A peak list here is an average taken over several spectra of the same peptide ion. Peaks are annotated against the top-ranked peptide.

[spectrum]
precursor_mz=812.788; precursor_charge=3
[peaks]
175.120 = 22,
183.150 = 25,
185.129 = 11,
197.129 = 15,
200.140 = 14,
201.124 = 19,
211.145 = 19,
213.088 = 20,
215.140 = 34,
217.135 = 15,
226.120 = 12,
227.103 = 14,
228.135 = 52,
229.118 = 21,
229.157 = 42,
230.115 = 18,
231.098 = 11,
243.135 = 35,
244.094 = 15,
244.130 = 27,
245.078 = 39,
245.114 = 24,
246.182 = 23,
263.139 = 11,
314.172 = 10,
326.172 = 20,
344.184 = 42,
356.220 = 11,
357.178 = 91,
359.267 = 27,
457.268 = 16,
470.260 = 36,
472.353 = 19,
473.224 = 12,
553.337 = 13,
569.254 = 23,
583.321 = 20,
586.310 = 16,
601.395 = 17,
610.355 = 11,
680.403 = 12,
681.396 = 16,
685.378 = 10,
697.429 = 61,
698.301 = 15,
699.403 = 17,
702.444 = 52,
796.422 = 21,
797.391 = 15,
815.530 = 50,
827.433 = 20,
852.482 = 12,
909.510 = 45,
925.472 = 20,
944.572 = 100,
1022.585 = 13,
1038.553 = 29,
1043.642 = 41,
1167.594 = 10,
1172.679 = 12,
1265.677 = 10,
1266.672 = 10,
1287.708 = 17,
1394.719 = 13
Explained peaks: 246.182: y2 +VK, 359.267: y3 +L, 472.353: y4 +I, 601.395: y5 +E, 702.444: y6 +T, 815.530: y7 +I, 944.572: y8 +E, 1043.642: y9 +V, 1172.679: y10 +E, 1287.708: y11 +D, 185.129: b2 +AI, 314.172: b3 +E, 229.157: y2-NH3, 244.094: internal GAD, 326.172: internal PDI, 344.184: internal EIT, 356.220: internal IEI, 357.178: internal DIGA, 457.268: internal ITEI, 473.224: internal EITE, 569.254: internal PDIGAD
Sequence: AIEIK[Acetyl]VPDIGADEVEITEILVK [0.90]; or [Acetyl]-AIEIKVPDIGADEVEITEILVK [0.10]
Cleavages seen: 12 of 21; Organism: Escherichia coli

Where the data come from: The sample analysed here came from Escherichia coli. Note that fragmentation was by HCD.